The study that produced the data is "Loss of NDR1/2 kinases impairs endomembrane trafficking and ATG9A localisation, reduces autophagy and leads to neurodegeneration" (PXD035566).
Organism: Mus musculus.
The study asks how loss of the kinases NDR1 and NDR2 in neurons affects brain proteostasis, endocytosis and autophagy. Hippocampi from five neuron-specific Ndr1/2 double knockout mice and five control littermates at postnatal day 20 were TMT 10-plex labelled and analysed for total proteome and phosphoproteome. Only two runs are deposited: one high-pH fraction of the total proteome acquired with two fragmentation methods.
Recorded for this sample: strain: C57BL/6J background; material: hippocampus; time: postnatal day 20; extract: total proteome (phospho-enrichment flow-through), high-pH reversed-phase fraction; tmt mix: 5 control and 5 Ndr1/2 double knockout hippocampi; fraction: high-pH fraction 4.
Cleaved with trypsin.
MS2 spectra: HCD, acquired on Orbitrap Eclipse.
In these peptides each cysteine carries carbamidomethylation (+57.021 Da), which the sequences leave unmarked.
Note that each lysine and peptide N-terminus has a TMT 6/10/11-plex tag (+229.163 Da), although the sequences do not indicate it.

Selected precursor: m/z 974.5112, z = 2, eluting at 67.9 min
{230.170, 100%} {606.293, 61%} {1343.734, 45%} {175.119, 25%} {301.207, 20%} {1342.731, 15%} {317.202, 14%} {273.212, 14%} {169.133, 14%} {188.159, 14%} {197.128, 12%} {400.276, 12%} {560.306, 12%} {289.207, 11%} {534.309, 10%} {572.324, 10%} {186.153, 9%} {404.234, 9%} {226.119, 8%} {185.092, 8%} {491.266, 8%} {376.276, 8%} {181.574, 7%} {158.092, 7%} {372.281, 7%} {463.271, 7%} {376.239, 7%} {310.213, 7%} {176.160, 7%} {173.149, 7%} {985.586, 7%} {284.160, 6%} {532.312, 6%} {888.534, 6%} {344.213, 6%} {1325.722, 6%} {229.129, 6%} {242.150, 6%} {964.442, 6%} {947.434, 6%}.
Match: SSSDPSSSPVLQTSLAR
P(correct): 90%
Share of listed intensity explained: 52%
Backbone bonds with an ion: 6 of 16
Protein match: Importin-4 (Ipo4, Q8VI75)
Position in protein: 736-752
Measured neutral mass: 1947.008 Da
Ion assignments:
whole tag 230.170
b4 606.293
y1 175.119
y13 1342.731
b1 317.202
a1 289.207
b2 404.234
b3 491.266
y1-NH3 158.092
a3 463.271
a2 376.239
int PVL 310.213
int SPV 284.160
y2-NH3 229.129
b8 964.442